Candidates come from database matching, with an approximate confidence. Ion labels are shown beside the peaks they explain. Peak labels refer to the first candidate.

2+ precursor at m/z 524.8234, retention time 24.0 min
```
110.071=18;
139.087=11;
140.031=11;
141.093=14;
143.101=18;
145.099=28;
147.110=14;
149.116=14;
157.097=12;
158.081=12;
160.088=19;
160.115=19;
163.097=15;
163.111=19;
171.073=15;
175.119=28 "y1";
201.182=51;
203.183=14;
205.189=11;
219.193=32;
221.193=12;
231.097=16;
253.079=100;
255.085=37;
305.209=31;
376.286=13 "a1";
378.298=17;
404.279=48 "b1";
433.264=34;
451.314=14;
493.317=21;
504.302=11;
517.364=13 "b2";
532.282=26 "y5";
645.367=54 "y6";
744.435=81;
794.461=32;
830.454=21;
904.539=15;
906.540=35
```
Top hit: [iTRAQ8plex]-VIAATNR [favoured, 70%]; alternatively [iTRAQ8plex]-VLAATNR [outside chance, 15%]

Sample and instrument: Organism of origin: Penaeus vannamei. Recorded for this sample: material: hepatopancreas; treatment: white spot syndrome virus infection; time: 12 h post infection. Peptides were produced with trypsin as the protease. Instrument used: Q Exactive HF.